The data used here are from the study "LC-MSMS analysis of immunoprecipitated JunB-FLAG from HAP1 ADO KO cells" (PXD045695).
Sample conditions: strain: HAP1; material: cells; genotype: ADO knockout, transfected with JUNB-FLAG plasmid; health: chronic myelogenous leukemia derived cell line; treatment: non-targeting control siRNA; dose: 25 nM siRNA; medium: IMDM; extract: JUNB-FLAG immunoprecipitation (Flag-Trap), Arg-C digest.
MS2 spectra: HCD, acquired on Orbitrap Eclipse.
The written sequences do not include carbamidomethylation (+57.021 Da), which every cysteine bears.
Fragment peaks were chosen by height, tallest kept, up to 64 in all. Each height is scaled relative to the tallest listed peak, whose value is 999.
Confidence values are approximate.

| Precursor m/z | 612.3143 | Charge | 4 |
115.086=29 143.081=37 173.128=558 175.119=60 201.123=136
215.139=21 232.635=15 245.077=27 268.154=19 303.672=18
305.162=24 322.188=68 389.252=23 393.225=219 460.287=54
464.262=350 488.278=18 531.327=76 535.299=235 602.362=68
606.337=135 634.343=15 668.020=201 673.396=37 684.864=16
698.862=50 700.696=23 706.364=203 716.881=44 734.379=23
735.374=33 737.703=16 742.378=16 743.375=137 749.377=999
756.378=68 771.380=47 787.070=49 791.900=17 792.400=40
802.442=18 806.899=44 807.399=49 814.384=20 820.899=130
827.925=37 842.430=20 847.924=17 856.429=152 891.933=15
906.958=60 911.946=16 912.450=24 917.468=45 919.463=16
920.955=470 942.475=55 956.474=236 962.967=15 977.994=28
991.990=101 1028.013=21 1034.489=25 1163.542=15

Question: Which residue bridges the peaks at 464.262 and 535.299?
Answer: The separation is 71.037, consistent with alanine (A) at residue mass 71.037.

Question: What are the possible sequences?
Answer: SLEDGLNRELREELGEAAAAFR
Confidence: near certain

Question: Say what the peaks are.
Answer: y20^3 = 749.377; a2 = 173.128; b16^2 = 920.955; y4 = 464.262; b17^2 = 956.474; y5 = 535.299; y3 = 393.225; y19^3 = 706.364; y18^3 = 668.020; b15^2 = 856.429; b2 = 201.123; y6 = 606.337; b18^2 = 991.990; y2 = 322.188; y1 = 175.119; y21^3 = 787.070; b13^2 = 771.380; y13^2 = 716.881; y8 = 792.400; internal-AA = 143.081; b14^2 = 827.925; y7 = 735.374; internal-AA-CO = 115.086; internal-ED = 245.077; y2-NH3 = 305.162; b16-NH3^2 = 912.450; y5^2 = 268.154; y6^2 = 303.672; b15-NH3^2 = 847.924; b16-H2O^2 = 911.946; y4^2 = 232.635